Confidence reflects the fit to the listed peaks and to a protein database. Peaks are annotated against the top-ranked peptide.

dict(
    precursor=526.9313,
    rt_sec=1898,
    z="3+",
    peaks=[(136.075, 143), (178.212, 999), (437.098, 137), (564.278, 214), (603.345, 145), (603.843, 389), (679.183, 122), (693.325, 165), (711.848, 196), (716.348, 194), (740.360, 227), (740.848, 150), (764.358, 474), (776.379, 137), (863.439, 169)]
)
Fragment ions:
y4	564.278
y5	693.325
y11++	711.848
b6	716.348
y12++	740.360
y6	764.358
y7	863.439
Match: VGSK[GG]TEVAEC[Carbamidomethyl]KEK
Estimated confidence: confident
Mods: a diglycine remnant of ubiquitin on K4 and carbamidomethylation on C10
Error: +0.1 ppm
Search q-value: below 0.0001
Organism: Homo sapiens
Measured neutral mass: 1577.772 Da

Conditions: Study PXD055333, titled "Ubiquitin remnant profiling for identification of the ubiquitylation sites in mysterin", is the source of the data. Source species: Homo sapiens. Sample conditions: strain: HEK293T; material: cells; genotype: mysterin RING finger mutant (H4014N) overexpression; extract: K-ε-GG ubiquitin remnant peptide enrichment. The digest was prepared with trypsin. Instrument and fragmentation method: Orbitrap Fusion Lumos, HCD.